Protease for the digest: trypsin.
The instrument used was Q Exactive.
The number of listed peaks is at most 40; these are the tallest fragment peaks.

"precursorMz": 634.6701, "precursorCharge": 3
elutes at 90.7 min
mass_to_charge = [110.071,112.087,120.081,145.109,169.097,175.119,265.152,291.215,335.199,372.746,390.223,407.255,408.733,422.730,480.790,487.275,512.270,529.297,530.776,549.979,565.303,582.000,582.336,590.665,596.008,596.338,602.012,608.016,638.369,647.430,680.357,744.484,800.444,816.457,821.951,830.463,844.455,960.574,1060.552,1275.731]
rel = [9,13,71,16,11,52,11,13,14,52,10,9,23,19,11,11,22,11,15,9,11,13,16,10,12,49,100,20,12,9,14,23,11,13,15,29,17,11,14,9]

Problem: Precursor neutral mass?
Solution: Applying (m/z − 1.00728) × 3 yields 1900.988 Da.

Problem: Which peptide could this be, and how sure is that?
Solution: (+144.10)-NNRPAFFS(+79.97)PSLK(+144.10)R
Estimated probability: 99%

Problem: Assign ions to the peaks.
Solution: 112.087 = R-NH3 immonium, 120.081 = F immonium, 145.109 = whole tag, 169.097 = int(PA), 175.119 = y1, 265.152 = b3^2, 372.746 = y5^2, 407.255 = y6-H3PO4^2, 422.730 = b6^2, 480.790 = y7-H3PO4^2, 512.270 = b3-NH3, 529.297 = b3, 530.776 = b8-H3PO4^2, 602.012 = parent-H3PO4^3, 638.369 = y10-H3PO4^2, 647.430 = y4, 680.357 = b5-NH3, 744.484 = y5, 816.457 = a6, 844.455 = b6, 960.574 = y7-H3PO4, 1060.552 = b8-H3PO4, 1275.731 = y10-H3PO4